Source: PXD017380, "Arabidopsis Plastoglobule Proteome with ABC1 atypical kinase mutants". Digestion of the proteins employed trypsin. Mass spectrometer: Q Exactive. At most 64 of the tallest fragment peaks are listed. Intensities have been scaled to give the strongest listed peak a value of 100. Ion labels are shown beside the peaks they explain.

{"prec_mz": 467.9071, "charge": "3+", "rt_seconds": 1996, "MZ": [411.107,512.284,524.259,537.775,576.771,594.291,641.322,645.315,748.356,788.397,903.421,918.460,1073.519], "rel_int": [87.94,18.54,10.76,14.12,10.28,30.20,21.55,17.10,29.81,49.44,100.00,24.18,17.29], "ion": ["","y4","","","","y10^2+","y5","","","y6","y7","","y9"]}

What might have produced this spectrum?
ITNGLDFEDKLH
Confidence in the match: 99%

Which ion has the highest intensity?
m/z 903.421 represents y7, namely the last 7 residues (DFEDKLH), charge 1+.

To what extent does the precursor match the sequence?
The expected m/z is 467.9051, making the error +4.2 ppm.

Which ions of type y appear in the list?
y4, y5, y6, y7, y9 and y10.